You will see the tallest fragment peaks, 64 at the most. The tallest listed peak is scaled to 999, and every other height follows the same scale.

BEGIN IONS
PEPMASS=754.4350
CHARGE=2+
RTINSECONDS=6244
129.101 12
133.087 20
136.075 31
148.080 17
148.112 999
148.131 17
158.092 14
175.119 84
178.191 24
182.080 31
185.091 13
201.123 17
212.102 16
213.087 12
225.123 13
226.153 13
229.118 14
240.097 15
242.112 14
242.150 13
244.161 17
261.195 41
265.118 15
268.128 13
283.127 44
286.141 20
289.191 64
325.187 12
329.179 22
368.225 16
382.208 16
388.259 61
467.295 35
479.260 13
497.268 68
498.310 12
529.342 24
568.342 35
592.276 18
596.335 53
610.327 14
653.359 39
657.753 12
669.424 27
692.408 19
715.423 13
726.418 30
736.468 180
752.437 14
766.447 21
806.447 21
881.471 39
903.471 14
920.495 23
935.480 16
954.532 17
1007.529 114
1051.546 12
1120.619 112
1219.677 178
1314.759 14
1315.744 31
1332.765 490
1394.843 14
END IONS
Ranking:
  [+28.0313]-FIVLSNNYLQIR (highly likely)
Formula: C71H114N18O18; Calculated mass: 1506.8558 Da; Precursor mass error: -0.3 ppm; Bonds covered: 9 of 11; From protein: Neural cell adhesion molecule 1 (Ncam1, P13595); Residues: 166-177; Taxon: Mus musculus; Observed mass: 1506.855 Da
Fragment assignments: 148.112 (a1); 1332.765 (y11); 1219.677 (y10); 1007.529 (y8); 1120.619 (y9); 175.119 (y1); 289.191 (b2); 388.259 (b3); 261.195 (a2); 1315.744 (b11-H2O); 136.075 (imm Y); 529.342 (y4); 920.495 (y7); 806.447 (y6); 692.408 (y5); 201.123 (internal-LS); 903.471 (y7-NH3); 1314.759 (y11-H2O); 158.092 (y1-NH3); 242.150 (internal-LQ)

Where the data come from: The sample was prepared from Mus musculus. Experimental condition: strain: C57BL/6; material: primary cortical neurons (embryonic, 7 days in vitro); medium: neurobasal medium with B27; extract: N-terminal peptide enrichment (TAILS); fraction: fraction 1. Protein digestion was performed with trypsin. Instrument = LTQ Orbitrap; fragmentation = HCD.